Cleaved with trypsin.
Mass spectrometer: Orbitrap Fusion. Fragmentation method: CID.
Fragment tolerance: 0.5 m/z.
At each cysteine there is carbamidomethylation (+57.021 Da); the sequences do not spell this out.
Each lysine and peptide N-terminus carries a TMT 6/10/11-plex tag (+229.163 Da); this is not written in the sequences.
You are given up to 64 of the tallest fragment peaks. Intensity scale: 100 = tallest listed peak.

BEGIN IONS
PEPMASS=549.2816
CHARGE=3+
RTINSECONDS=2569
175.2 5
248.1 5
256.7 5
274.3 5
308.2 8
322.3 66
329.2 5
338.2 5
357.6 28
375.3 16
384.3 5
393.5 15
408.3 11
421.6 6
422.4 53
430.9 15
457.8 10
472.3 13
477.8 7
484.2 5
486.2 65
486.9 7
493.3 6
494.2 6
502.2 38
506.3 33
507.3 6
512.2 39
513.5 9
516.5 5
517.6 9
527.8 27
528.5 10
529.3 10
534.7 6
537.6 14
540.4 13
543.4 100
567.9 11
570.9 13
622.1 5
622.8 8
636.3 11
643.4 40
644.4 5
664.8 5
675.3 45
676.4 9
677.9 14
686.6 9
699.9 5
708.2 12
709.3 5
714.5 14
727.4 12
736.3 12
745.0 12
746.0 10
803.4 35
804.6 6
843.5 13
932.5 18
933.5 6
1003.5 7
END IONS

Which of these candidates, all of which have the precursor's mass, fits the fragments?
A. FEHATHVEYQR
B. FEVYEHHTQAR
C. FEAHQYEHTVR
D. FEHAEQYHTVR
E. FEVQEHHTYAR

Candidate D: FEHAEQYHTVR.

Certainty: 0.99
Matched peaks:
- 175.2: y1
- 256.7: y4^2
- 274.3: y2
- 322.3: b3^2
- 338.2: y5^2
- 375.3: y3
- 422.4: b5^2
- 457.8: y7-H2O^2
- 486.2: b6^2
- 493.3: y8-H2O^2
- 502.2: y8^2
- 506.3: b2
- 507.3: b2 M+1
- 512.2: y4
- 543.4: precursor-H2O^3
- 567.9: b7^2
- 570.9: y9^2
- 636.3: b8^2
- 643.4: b3
- 644.4: b3 M+1
- 675.3: y5
- 676.4: y5 M+1
- 677.9: b9-H2O^2
- 714.5: b4
- 727.4: b10-H2O^2
- 736.3: b10^2
- 803.4: y6
- 804.6: y6 M+1
- 843.5: b5
- 932.5: y7
- 933.5: y7 M+1
- 1003.5: y8